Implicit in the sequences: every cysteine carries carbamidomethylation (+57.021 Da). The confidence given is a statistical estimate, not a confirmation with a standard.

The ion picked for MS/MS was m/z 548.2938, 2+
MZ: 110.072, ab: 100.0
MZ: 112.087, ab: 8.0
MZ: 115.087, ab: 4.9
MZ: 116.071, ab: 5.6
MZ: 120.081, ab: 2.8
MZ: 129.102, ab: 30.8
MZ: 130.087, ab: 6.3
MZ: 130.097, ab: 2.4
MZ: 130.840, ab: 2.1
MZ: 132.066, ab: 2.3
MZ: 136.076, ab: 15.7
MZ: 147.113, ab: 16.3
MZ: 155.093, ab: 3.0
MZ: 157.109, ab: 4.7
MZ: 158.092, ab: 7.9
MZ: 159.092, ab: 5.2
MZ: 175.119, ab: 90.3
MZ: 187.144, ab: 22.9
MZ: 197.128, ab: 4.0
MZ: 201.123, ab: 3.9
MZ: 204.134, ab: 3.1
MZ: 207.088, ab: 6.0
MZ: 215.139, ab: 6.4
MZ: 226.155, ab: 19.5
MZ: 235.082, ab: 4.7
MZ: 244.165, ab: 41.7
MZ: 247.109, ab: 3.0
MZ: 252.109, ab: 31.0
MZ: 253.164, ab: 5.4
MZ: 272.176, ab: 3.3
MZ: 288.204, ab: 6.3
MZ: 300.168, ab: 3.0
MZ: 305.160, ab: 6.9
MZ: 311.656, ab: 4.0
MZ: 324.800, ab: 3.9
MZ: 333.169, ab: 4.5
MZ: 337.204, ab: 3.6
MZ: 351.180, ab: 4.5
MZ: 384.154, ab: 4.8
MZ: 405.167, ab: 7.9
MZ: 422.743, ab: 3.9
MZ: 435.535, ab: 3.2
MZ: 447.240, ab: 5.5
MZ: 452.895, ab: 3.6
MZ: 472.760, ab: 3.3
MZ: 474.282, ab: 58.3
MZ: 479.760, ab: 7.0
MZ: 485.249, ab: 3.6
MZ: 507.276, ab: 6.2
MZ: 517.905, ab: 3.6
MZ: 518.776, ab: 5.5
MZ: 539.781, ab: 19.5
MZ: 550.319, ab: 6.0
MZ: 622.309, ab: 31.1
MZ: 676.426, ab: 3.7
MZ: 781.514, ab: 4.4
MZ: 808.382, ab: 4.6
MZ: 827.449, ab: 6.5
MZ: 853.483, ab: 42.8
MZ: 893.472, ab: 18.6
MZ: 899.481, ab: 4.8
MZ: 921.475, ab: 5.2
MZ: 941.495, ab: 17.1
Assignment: HNVRDWLR
Confidence: 99%
PTMs: none; Formula: C48H74N18O12; Calculated mass: 1094.5734 Da; Error: -0.3 ppm; Observed mass: 1094.573 Da; Order not fixed by the main ion series: none
Fragment matches: 175.119: y1 +R; 288.204: y2 +L; 474.282: y3 +W; 422.743: y6^2+ +VRD; 479.760: y7^2+ +N; 252.109: b2 +HN; 351.180: b3 +V; 507.276: b4 +R; 622.309: b5 +D; 311.656: b5^2+; 808.382: b6 +W; 921.475: b7 +L; 157.109: y1-H2O; 158.092: y1-NH3; 827.449: y6-NH3; 941.495: y7-NH3; 235.082: b2-NH3; 333.169: b3-H2O; 893.472: a7; 539.781: prec-NH3^2+; 272.176: int WL-CO; 300.168: int WL; 485.249: int NVRD; 110.072: imm(H); 112.087: imm(R-NH3); 159.092: imm(W)

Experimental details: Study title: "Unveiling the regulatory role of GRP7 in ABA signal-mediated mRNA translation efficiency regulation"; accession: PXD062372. Source organism: Arabidopsis thaliana. Experimental condition: material: seedlings, 3 days old; strain: Col-0; genotype: pACTIN2::FLAG-eL18y transgenic; extract: anti-FLAG immunoprecipitate; method: in-gel digest, nanoLC-MS/MS Q Exactive. Digestion protease: trypsin. Peptide fragmentation: HCD.